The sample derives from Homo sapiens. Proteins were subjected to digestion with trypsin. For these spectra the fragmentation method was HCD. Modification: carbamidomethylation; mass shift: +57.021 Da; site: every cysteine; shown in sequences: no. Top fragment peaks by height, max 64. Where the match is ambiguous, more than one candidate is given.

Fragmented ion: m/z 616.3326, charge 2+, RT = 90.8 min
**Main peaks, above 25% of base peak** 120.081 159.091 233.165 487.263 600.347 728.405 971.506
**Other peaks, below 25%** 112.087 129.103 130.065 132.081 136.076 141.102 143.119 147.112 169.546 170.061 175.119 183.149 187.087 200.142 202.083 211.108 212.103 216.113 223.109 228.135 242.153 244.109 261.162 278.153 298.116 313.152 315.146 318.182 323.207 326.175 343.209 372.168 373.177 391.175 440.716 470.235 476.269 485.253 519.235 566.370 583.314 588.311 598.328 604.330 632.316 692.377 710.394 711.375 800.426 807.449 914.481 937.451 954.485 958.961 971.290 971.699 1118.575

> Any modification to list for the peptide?
No modification to report.

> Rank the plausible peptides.
1. IFGWQLPNTR (0.99)

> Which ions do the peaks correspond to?
175.12 is y(1) | 487.26 is y(4) | 600.35 is y(5) | 728.41 is y(6) | 914.48 is y(7) | 971.51 is y(8) | 1118.58 is y(9) | 261.16 is b(2) | 318.18 is b(3) | 632.32 is b(5) | 470.24 is y(4)-NH3 | 583.31 is y(5)-NH3 | 710.39 is y(6)-H2O | 711.38 is y(6)-NH3 | 954.49 is y(8)-NH3 | 233.17 is a(2) | 212.10 is int PN | 216.11 is int GW-CO | 244.11 is int GW | 313.15 is int PNT | 315.15 is int WQ | 372.17 is int GWQ | 391.18 is int FGW | 485.25 is int GWQL | 519.24 is int FGWQ | 112.09 is R-NH3 immonium | 120.08 is F immonium | 159.09 is W immonium

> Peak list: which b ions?
b2, b3 and b5.